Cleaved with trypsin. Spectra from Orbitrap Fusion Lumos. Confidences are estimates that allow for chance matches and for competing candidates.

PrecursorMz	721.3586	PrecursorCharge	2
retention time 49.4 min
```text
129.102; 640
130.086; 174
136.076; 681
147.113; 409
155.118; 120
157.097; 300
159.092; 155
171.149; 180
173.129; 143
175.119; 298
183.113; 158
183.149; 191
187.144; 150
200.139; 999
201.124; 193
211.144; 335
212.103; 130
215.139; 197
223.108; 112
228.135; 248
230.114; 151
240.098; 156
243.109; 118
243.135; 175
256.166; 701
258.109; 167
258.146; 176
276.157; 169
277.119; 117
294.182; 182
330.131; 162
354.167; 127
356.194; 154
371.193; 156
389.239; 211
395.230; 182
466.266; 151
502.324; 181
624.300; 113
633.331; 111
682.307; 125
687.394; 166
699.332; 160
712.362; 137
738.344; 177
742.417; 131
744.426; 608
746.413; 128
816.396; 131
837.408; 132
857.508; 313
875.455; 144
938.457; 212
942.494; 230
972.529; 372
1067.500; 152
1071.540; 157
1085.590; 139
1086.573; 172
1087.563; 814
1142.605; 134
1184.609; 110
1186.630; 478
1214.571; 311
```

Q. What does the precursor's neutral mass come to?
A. From (m/z − 1.00728) × 2 we get 1440.703 Da.

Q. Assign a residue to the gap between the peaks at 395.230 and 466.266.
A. The gap is 71.036, which matches alanine (A), residue mass 71.037.

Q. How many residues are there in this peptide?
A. Number of residues: 12.

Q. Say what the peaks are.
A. 147.113 y1; 294.182 y2; 395.230 y3; 466.266 y4; 742.417 y6; 942.494 y8; 1071.540 y9; 258.109 b2; 371.193 b3; 129.102 y1-H2O; 130.086 y1-NH3; 240.098 b2-H2O; 354.167 b3-NH3; 682.307 b6-H2O; 230.114 a2; 712.362 precursor-H2O^2+; 330.131 internal EAE; 136.076 imm(Y)

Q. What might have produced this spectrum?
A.
1. QELEAEYLATFK [fairly confident]

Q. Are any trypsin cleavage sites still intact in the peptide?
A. It has none.

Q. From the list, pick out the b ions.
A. b2 and b3.